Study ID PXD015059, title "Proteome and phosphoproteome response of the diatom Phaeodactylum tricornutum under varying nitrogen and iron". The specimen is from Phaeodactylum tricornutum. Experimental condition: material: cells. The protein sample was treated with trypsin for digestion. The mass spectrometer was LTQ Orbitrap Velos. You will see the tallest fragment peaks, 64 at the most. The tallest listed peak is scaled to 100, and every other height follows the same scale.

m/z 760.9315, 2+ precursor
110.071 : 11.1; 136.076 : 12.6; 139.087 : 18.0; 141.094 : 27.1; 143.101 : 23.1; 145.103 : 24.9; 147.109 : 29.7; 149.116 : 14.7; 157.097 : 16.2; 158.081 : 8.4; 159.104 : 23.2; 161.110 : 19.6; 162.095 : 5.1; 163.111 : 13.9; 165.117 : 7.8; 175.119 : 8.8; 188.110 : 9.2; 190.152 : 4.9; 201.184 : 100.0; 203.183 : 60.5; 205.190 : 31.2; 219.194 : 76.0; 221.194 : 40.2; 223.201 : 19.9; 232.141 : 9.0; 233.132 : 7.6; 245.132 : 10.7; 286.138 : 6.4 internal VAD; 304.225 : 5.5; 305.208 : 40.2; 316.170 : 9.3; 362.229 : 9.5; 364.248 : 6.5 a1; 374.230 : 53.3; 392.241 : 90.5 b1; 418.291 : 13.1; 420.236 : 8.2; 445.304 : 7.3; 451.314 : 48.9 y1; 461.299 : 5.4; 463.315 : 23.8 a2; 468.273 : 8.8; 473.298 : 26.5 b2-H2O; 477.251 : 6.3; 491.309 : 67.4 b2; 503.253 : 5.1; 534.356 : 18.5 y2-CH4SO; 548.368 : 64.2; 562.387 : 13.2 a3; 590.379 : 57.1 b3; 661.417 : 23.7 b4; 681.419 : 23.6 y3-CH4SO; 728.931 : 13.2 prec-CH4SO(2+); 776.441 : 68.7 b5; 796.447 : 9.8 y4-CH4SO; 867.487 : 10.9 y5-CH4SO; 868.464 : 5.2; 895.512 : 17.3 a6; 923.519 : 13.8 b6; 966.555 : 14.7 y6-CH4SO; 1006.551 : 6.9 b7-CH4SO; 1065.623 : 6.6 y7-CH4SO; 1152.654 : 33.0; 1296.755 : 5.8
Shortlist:
* [+304.2054]-SVVADFM[+15.9949]K[+304.2054] (0.99)
Mods: an iTRAQ 8-plex tag on the N-terminus, oxidation on M7 and an iTRAQ 8-plex tag on K8 | Formula: C54[13C]14H113N15[15N]2O19S | Precursor error: -3.0 ppm | Explained intensity: 38% | Taxon: Phaeodactylum tricornutum | Stretches of unproven order: none